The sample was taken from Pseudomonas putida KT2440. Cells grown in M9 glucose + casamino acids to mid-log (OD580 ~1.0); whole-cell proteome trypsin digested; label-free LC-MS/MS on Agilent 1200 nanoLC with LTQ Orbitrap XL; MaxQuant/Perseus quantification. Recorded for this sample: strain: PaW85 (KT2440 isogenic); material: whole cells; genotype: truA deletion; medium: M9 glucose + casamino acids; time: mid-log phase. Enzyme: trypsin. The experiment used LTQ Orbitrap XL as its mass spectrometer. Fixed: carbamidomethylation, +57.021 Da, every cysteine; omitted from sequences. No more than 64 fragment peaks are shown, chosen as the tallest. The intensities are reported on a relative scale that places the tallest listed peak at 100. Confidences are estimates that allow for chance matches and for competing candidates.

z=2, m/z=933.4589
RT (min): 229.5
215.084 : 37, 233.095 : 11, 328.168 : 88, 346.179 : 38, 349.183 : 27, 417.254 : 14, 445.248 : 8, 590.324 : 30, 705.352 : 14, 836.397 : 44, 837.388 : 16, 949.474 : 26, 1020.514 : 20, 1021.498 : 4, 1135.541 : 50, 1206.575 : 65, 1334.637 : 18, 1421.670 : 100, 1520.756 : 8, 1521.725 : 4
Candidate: MTLVSQADAIMDAAVSSR 99%
Mods: none
Theoretical neutral mass: 1864.9023 Da
Error: +0.5 ppm
Explained intensity: 95%
Cleavages seen: 12 of 17
Protein's organism: Pseudomonas putida
Stretches of unproven order: M1-T2, A13-V15, S16-R18
What each peak is:
ion	m/z
y3	349.18
y6	590.32
y7	705.35
y8	836.40
y9	949.47
y10	1020.51
y11	1135.54
y12	1206.58
y13	1334.64
y14	1421.67
b2	233.10
b3	346.18
b4	445.25
b2-H2O	215.08
b3-H2O	328.17
a4	417.25